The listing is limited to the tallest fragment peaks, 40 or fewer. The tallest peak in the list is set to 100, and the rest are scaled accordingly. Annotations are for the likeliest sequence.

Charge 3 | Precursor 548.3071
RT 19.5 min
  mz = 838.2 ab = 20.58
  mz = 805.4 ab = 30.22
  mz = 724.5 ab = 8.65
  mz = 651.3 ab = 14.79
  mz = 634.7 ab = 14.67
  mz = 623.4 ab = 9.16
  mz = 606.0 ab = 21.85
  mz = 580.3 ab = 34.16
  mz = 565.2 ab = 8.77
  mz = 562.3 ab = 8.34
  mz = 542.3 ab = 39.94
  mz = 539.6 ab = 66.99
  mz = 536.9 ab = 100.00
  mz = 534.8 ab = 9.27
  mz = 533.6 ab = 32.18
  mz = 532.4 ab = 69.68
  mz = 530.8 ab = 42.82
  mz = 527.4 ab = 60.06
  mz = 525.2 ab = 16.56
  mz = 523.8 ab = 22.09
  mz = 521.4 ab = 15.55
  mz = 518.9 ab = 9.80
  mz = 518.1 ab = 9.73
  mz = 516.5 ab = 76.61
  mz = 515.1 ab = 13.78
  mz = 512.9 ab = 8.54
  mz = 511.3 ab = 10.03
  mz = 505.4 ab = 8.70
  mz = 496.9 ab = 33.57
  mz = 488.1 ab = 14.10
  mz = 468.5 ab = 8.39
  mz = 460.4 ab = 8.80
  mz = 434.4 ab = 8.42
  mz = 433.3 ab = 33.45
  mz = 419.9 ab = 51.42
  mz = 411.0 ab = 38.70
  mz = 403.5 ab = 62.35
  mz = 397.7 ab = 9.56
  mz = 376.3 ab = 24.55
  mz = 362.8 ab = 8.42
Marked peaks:
376.3 → y1
433.3 → y2
580.3 → y3
651.3 → y4
805.4 → y6
403.5 → y6++
460.4 → y7++
511.3 → y8++
623.4 → b3
724.5 → b4
362.8 → b4++
419.9 → b5++
468.5 → b6++
496.9 → b7++
532.4 → b8++
606.0 → b9++
562.3 → y3-H2O
542.3 → precursor-H2O+++
434.4 → y2 isotope
Peptide matches:
1. [+229.1629]-QQHTNPGAFGK[+229.1629] (99%)
Molecular formula: C67[13C]8H117N19[15N]2O20 | Calculated monoisotopic mass: 1641.8993 Da | Share of listed intensity explained: 45% | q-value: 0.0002 | Precursor neutral mass: 1641.899 Da | Order not fixed by the main ion series: Q1-H3

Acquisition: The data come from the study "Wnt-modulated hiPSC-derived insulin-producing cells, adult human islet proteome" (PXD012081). Sample: Homo sapiens. The study tests whether modulating Wnt signalling (WNT3A, WNT4, WNT5A, WNT5B, WNT5A plus WNT5B, or the tankyrase inhibitor G007-LK) helps hiPSC-derived stage 7 insulin-producing cells mature toward adult human islets. Cells from three hiPSC lines at stages S6, S7 day 7, S7 day 14 and Wnt-modulated S7 cells, together with pooled adult human islets, were compared by TMT 11-plex global proteomics. Each LC-MS run is one basic-pH fraction of a multiplexed pool, so each run holds all conditions. Experimental condition: run type: fraction series; material: hiPSC-derived pancreatic endocrine cells and adult pancreatic islets (mixed in TMT pool); extract: basic pH reversed-phase peptide fraction. The digest was prepared with trypsin. MS/MS on Orbitrap Fusion, fragmentation by CID. Fragment m/z values are accurate only to about 0.5.